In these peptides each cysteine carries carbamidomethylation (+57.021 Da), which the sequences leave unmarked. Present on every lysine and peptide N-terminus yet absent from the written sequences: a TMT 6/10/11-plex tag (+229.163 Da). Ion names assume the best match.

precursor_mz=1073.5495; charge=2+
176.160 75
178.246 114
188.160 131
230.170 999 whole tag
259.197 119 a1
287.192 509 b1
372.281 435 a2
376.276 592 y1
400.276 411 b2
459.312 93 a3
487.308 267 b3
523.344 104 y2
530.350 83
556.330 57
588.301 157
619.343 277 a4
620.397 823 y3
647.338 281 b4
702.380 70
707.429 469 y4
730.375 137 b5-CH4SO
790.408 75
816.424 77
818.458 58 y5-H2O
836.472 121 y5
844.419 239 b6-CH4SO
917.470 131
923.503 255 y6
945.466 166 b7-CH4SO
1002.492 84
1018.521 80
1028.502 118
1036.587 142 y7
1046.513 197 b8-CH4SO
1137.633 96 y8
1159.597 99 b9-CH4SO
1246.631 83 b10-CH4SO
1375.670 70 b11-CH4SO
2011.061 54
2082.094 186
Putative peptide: GISCM(ox)NTTLSESPFK
Estimated probability: 0.99
Calculated mass: 2145.0852 Da | Protein match: Inorganic pyrophosphatase (PPA1, Q15181) | Taxon: Homo sapiens | Measured neutral mass: 2145.084 Da | Order not shown by the fragments: M5-T7

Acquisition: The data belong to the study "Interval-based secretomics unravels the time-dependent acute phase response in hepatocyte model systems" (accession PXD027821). organism=Homo sapiens. Conditions of this sample: material: secretome (cell culture supernatant). Digestion was done with trypsin. Instrument for these spectra: Q Exactive.